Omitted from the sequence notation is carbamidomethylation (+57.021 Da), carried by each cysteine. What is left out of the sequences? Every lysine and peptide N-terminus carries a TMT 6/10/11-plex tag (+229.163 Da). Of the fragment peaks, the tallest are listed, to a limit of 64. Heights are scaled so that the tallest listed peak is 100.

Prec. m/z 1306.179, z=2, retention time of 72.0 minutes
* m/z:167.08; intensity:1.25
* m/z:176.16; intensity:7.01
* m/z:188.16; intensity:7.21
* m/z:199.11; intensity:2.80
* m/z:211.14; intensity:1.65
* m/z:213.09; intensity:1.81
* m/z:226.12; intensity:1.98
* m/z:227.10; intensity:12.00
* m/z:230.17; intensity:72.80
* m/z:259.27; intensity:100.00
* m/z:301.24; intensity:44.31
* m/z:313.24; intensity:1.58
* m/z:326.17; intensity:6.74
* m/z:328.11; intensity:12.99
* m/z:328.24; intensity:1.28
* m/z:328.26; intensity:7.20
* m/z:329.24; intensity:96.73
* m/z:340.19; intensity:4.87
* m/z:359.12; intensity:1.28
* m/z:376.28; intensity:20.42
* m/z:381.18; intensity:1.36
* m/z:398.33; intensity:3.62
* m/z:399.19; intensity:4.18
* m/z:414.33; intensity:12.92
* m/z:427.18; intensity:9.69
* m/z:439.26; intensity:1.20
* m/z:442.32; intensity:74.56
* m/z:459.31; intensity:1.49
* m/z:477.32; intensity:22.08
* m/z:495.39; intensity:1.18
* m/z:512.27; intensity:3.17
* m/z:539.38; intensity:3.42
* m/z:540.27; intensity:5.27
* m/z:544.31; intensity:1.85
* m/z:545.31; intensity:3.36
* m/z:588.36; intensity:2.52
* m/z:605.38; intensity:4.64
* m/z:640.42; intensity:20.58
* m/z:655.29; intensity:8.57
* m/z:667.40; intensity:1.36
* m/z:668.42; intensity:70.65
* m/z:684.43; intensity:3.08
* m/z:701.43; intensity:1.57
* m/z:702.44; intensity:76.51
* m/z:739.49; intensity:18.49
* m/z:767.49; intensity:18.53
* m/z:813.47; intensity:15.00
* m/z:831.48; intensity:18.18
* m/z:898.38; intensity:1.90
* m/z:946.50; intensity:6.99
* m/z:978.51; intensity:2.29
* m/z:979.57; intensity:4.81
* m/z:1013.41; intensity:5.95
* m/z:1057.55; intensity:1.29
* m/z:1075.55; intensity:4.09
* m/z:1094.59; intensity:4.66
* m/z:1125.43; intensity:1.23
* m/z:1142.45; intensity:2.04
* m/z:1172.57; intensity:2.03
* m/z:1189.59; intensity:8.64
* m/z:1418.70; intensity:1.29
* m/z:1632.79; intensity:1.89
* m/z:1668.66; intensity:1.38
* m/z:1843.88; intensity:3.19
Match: VLPEVPN[Deamidated]DVIDNEDEPQTK picked at isotope +1 (strong)
PTMs: deamidation on N7; Calculated mass: 2609.3478 Da; Share of listed intensity explained: 81%; Backbone bonds with an ion: 15 of 18; Taxon: Bacillus subtilis; Observed mass: 2610.343 Da (M+1 peak)
Interpreted peaks: 199.11 internal PE-CO; 211.14 internal LP; 213.09 internal PN[Deamidated]; 226.12 internal PQ; 227.10 internal PE; 230.17 tag ion; 301.24 a1; 326.17 internal PEV; 328.11 internal PN[Deamidated]D; 329.24 b1; 340.19 internal LPE; 359.12 internal DNE; 376.28 y1; 414.33 a2; 427.18 internal VPN[Deamidated]D; 439.26 internal LPEV; 442.32 b2; 459.31 y2-H2O; 477.32 y2; 539.38 b3; 540.27 internal PN[Deamidated]DVI; 588.36 y3-NH3; 605.38 y3; 640.42 a4; 655.29 internal PN[Deamidated]DVID; 668.42 b4; 684.43 y4-H2O; 702.44 y4; 739.49 a5; 767.49 b5; 813.47 y5-H2O; 831.48 y5; 946.50 y6; 979.57 b7; 1057.55 y7-H2O; 1075.55 y7; 1094.59 b8; 1172.57 y8-NH3; 1189.59 y8; 1843.88 y14

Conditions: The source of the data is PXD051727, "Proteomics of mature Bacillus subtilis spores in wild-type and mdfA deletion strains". This one is from Bacillus subtilis PY79. Recorded for this sample: strain: PY79; material: mature spores; extract: high pH reversed-phase peptide fraction; fraction: 1. The peptides result from digestion with trypsin. The mass spectrometer used for acquisition was Orbitrap Fusion.